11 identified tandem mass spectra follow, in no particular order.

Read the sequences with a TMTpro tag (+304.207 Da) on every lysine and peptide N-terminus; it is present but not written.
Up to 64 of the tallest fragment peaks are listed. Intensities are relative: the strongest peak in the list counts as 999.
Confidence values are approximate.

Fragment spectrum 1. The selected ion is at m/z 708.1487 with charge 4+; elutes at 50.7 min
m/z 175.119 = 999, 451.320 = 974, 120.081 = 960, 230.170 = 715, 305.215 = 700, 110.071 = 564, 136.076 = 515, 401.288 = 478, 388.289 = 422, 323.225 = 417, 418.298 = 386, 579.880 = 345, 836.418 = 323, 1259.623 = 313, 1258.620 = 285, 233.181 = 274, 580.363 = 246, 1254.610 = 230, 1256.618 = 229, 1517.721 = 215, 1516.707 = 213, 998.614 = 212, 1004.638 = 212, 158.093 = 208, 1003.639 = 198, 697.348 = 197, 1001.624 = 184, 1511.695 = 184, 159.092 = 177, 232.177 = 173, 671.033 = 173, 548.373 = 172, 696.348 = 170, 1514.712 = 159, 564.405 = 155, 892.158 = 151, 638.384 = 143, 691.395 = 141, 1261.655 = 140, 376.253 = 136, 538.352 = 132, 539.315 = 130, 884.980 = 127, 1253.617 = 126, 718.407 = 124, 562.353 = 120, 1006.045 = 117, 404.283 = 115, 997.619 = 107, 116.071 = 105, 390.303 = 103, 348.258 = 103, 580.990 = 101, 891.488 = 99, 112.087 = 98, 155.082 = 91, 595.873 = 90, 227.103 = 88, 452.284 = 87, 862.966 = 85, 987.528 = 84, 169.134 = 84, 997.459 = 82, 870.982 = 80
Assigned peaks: y1 +R (175.12); y3 +LI (401.29); y7++ (579.88); b1 +A (376.25); b2 +Y (539.32); b3 +V (638.38); b12++ (836.42); y1-NH3 (158.09); a1 (348.26); Imm-R-NH3 (112.09); Imm-F (120.08); Imm-Y (136.08); whole tag (305.22)
First choice: AYVFERDQSVGDPKIDLIR - 0.90
Explained intensity: 33%; Measured neutral mass: 2828.566 Da

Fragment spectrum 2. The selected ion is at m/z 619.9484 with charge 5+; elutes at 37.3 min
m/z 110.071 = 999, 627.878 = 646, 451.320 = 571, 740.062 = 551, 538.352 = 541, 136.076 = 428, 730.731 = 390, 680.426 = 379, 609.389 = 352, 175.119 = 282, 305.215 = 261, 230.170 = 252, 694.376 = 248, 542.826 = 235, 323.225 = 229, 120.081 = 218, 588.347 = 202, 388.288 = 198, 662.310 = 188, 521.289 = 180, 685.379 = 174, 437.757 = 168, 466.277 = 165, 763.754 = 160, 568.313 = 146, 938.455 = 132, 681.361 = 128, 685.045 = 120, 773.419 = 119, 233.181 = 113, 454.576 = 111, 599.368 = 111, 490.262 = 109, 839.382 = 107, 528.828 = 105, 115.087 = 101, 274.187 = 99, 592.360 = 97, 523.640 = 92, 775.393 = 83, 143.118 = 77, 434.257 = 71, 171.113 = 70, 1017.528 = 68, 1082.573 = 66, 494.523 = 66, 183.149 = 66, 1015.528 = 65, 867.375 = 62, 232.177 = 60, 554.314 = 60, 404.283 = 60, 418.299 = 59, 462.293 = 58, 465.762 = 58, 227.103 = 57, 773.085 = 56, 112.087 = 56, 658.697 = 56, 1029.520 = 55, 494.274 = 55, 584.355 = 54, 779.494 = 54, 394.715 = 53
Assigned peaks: y1 +K (451.32); y2 +S (538.35); y3 +A (609.39); y4 +A (680.43); y5 +V (779.49); y9+++ (434.26); b1 +V (404.28); b5++ (437.76); b7++ +PL (542.83); b8++ +L (599.37); b9++ +G (627.88); b16+++ (694.38); b17+++ +H (740.06); b18+++ +V (773.09); y3-NH3 (592.36); int(LG-CO) (143.12); int(LG) (171.11); int(PE) (227.10); Imm-H (110.07); Imm-R-NH3 (112.09); whole tag (305.22); b18+++ isotope (773.42)
First choice: VGERQPLLGPPESMREHVVAASK - 0.99
Explained intensity: 51%; Measured neutral mass: 3094.706 Da

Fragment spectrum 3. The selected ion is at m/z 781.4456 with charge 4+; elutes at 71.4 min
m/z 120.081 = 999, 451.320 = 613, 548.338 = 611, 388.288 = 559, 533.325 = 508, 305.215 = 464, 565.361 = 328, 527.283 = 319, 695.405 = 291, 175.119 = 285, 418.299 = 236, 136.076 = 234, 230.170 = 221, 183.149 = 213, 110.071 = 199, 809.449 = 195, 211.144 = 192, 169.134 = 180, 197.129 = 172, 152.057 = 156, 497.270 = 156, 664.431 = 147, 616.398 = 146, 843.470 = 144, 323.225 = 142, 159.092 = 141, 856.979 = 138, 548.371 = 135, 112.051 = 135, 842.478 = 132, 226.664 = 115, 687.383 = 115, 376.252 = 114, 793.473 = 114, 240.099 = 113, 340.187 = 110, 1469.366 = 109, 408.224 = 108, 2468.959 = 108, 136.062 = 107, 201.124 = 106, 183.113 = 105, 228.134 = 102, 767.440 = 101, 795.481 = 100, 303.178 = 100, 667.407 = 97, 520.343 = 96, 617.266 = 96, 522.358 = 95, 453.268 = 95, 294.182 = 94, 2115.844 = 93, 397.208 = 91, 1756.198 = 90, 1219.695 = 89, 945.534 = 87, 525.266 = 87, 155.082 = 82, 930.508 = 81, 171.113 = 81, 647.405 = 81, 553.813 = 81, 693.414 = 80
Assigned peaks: y1 +K (451.32); y2 +N (565.36); y3 +V (664.43); y4 +E (793.47); b1 +A (376.25); b3 +TA (548.34); b4 +F (695.41); b5 +N (809.45); b10++ (856.98); b11++ +F (930.51); y3-NH3 (647.41); a3 (520.34); a4 (667.41); int(PLIE) (453.27); int(DKFF) (842.48); Imm-F (120.08); whole tag (305.22)
First choice: ATAFNEQVDKFFPLIEVNK - 0.99
Explained intensity: 39%; Measured neutral mass: 3121.753 Da

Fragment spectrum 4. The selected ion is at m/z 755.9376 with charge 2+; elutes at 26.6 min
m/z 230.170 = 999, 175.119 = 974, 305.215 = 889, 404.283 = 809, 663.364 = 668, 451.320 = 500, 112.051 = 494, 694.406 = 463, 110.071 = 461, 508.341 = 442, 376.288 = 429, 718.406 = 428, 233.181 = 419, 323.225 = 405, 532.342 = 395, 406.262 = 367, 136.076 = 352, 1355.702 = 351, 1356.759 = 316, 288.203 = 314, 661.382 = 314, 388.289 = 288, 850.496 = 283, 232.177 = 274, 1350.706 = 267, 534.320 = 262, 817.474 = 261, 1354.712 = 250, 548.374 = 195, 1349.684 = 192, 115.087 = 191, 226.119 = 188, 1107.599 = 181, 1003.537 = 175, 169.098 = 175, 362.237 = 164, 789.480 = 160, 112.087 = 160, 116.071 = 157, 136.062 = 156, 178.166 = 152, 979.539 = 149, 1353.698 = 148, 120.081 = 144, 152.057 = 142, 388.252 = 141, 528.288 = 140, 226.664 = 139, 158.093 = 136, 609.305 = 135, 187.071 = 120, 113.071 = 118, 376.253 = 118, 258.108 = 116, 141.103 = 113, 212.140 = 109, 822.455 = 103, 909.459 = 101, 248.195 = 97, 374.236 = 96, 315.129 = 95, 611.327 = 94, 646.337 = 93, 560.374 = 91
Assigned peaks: y1 +K (451.32); y2 +G (508.34); y4 +GE (694.41); y6 +GV (850.50); y7 +E (979.54); y8 +Q (1107.60); b1 +V (404.28); b2 +Q (532.34); b3 +E (661.38); b4 +G (718.41); b5 +V (817.47); b7 +GE (1003.54); a1 (376.29); a5 (789.48); int(QEG) (315.13); whole tag (305.22)
First choice: VQEGVGEGK - 0.99
Explained intensity: 34%; Measured neutral mass: 1509.861 Da

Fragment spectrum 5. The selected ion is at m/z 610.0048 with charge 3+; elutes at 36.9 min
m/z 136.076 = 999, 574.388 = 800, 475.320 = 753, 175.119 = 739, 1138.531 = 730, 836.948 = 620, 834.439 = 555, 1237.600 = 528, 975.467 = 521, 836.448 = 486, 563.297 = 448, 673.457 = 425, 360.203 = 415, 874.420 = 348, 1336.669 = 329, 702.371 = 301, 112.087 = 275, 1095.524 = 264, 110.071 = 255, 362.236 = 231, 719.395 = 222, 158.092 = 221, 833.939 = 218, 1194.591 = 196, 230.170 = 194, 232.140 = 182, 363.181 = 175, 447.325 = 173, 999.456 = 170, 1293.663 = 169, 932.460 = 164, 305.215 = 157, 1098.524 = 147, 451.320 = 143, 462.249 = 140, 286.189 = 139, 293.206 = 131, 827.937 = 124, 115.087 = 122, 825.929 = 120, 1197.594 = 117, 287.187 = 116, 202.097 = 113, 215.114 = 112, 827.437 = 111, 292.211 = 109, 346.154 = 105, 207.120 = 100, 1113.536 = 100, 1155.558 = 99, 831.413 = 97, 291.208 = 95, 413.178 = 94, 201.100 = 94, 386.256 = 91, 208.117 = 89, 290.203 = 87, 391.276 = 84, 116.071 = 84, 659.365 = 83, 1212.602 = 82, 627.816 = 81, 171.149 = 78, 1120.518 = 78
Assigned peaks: y1 +R (175.12); y2 +G (232.14); y3 +M (363.18); y4 +V (462.25); y5 +T (563.30); y6 +R (719.40); y6++ (360.20); y10 (1155.56); y11++ +V (627.82); b1 +G (362.24); b2 +I (475.32); b3 +V (574.39); b4 +V (673.46); y1-NH3 (158.09); y2-NH3 (215.11); y3-NH3 (346.15); y6-NH3 (702.37); y8-NH3 (874.42); y9-NH3 (975.47); y10-NH3 (1138.53); y11-NH3 (1237.60); y12-NH3 (1336.67); a2 (447.33); Imm-R-NH3 (112.09); Imm-Y (136.08); whole tag (305.22)
First choice: GIVVYTGDRTVMGR - 0.99
Explained intensity: 61%; Measured neutral mass: 1826.993 Da

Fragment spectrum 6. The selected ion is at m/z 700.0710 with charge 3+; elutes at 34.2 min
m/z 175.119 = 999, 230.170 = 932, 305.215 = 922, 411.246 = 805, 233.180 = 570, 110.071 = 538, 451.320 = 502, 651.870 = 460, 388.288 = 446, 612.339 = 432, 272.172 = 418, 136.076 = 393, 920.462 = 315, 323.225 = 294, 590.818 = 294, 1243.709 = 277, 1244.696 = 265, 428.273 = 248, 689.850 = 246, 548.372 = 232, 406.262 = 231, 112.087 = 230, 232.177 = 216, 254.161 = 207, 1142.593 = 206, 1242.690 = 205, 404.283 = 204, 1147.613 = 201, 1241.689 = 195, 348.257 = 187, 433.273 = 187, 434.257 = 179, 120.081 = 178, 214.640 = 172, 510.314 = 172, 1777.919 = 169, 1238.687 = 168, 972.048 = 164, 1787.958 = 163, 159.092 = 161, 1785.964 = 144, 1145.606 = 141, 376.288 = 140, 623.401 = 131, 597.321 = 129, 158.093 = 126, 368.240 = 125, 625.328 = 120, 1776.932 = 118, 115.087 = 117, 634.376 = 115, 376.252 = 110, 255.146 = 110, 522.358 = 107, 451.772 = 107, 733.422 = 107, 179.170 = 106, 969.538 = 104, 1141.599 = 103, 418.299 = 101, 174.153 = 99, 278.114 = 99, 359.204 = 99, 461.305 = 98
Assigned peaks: y1 +R (175.12); y2 +P (272.17); y3 +S (359.20); b1 +T (406.26); b3 +LD (634.38); y1-NH3 (158.09); y2-H2O (254.16); y2-NH3 (255.15); Imm-R-NH3 (112.09); whole tag (305.22)
First choice: TLDSGTSEIVKSPR - 0.90
Explained intensity: 21%; Measured neutral mass: 2097.191 Da

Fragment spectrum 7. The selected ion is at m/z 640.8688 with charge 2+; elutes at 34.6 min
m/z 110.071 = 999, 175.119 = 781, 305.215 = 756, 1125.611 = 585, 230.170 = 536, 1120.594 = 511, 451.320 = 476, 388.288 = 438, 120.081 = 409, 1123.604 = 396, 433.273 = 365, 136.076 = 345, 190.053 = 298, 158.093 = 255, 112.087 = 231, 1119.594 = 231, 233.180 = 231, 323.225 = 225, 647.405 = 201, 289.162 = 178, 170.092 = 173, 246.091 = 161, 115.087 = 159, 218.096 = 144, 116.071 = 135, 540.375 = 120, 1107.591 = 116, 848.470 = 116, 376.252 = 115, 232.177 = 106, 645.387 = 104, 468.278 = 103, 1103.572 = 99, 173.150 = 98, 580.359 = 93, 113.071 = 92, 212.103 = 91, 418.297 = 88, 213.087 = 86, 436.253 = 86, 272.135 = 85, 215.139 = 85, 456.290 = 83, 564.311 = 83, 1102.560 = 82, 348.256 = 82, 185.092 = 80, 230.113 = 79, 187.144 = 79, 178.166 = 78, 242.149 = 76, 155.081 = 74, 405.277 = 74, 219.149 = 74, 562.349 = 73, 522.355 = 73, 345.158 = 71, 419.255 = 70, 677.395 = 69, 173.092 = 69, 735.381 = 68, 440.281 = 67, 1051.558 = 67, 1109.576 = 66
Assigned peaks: y1 +R (175.12); y6 (735.38); y7 +L (848.47); b1 +Q (433.27); b3 +LT (647.41); y1-NH3 (158.09); a1 (405.28); Imm-R-NH3 (112.09); whole tag (305.22)
First choice: QLTLQSMR - 0.90
Explained intensity: 23%; Measured neutral mass: 1279.723 Da

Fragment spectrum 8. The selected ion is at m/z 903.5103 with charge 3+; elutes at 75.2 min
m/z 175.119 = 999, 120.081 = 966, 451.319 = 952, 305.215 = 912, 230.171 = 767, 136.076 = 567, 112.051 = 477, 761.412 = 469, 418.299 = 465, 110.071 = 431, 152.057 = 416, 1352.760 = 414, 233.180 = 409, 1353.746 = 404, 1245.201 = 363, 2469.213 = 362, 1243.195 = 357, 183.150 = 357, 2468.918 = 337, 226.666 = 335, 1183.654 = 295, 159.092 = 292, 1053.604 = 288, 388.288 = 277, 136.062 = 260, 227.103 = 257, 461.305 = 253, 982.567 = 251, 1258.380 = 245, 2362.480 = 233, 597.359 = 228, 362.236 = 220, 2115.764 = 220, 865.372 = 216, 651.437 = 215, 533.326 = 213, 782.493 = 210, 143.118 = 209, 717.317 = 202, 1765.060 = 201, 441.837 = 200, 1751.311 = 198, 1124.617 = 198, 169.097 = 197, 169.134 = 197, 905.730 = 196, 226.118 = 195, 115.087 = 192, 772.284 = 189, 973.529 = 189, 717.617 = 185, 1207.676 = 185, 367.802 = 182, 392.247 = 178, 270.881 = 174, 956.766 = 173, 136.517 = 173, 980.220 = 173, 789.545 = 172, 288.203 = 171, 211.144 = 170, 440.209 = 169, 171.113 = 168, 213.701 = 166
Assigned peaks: y1 +R (175.12); y2 +L (288.20); y18++ (1124.62); b1 +G (362.24); b2 +V (461.31); b5 +NAD (761.41); b6++ +K (597.36); y7-CH4SO (782.49); y9-CH4SO (982.57); y10-CH4SO (1053.60); y13-CH4SO (1352.76); whole tag (305.22)
First choice: GVNADKVGIEAAEM[Oxidation]LLANLR - 0.90
Explained intensity: 23%; Measured neutral mass: 2707.509 Da

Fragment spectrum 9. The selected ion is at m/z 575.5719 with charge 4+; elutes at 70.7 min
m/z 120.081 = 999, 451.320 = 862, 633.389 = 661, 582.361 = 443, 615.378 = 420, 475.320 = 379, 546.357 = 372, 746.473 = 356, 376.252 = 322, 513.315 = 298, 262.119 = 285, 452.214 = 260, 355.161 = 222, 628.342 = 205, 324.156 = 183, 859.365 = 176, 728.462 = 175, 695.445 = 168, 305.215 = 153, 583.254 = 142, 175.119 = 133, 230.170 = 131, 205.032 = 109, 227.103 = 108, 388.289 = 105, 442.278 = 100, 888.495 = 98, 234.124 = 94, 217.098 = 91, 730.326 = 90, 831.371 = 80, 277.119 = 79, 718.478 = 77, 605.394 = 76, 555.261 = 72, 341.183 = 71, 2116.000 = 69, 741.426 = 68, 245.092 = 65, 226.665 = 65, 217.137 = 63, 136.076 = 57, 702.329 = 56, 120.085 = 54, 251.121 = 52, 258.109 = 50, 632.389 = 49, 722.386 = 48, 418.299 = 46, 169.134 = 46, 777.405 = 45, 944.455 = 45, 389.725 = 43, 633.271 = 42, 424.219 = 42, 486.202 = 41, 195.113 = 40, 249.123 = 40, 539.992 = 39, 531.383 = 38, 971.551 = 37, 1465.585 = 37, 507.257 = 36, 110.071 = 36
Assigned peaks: y1 +K (451.32); y2 +M (582.36); y3 +L (695.45); y5 +FE (971.55); y10++ (777.41); b1 +A (376.25); b2 +V (475.32); b3 +A (546.36); b4 +S (633.39); b5 +L (746.47); b4-H2O (615.38); b5-H2O (728.46); a4 (605.39); a5 (718.48); int(PP) (195.11); int(PE) (227.10); int(FE-CO) (249.12); int(EQ) (258.11); int(FE) (277.12); int(PPE) (324.16); int(PEQ) (355.16); int(PPEQ) (452.21); int(PEQM) (486.20); int(PPEQM) (583.25); int(PEQMF) (633.27); int(PPEQMF) (730.33); Imm-F (120.08); whole tag (305.22)
First choice: AVASLPPEQMFELMK - 0.99
Explained intensity: 69%; Measured neutral mass: 2298.258 Da

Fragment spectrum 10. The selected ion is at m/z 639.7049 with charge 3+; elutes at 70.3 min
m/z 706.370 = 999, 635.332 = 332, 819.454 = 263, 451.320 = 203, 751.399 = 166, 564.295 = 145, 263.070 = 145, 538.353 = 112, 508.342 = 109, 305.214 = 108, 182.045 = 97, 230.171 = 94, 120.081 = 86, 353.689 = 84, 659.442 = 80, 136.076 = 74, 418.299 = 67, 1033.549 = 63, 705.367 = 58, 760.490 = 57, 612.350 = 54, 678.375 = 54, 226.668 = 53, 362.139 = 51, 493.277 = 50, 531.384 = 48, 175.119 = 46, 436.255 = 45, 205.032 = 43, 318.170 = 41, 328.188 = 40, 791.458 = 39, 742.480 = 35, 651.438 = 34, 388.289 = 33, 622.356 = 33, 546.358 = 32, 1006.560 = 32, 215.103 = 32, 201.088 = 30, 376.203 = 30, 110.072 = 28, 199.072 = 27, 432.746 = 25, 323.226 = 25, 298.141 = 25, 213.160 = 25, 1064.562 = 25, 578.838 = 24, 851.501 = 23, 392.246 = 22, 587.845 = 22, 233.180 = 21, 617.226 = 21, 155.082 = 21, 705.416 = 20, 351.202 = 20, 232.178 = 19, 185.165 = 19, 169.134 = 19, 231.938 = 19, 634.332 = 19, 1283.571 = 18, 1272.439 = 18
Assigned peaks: y1 +K (451.32); y2 +S (538.35); y3 +I (651.44); b1 +L (418.30); b2 +L (531.38); b3 +Q (659.44); b4 +T (760.49); b6 +MD (1006.56); b4-H2O (742.48); whole tag (305.21)
First choice: LLQTMDM[Oxidation]IISK - 0.85; else something else - 0.15
Explained intensity: 16%; Measured neutral mass: 1916.093 Da

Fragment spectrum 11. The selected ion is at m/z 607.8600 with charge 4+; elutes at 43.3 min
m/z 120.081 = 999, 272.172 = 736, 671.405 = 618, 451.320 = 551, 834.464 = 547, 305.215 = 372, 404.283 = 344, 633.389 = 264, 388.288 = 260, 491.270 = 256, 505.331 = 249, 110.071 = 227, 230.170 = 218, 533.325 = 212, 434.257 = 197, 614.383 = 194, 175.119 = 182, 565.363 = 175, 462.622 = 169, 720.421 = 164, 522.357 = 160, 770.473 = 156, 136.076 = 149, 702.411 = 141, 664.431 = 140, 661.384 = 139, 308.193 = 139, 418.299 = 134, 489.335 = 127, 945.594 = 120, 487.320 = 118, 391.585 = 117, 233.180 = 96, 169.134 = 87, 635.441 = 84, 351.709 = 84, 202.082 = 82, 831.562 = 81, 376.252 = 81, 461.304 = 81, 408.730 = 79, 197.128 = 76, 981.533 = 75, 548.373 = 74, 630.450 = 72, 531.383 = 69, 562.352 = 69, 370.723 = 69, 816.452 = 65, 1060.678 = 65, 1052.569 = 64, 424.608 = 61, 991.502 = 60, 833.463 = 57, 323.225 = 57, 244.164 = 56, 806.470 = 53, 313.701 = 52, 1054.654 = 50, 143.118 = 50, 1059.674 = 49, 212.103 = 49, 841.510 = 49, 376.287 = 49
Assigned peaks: y1 +K (451.32); y2 +N (565.36); y3 +V (664.43); b1 +E (434.26); b2 +V (533.33); b3 +Q (661.38); b6 +TND (991.50); b9++ +LKE (833.46); a2 (505.33); a3 (633.39); whole tag (305.22)
First choice: EVQTNDLKEVVNK - 0.99
Explained intensity: 23%; Measured neutral mass: 2427.411 Da

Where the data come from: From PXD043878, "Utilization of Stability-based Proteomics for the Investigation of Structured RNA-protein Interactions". Taxonomy: Homo sapiens. The sample: strain: LNCaP; material: nuclear lysate. Digested with trypsin. Acquisition: HCD on Orbitrap Exploris 480.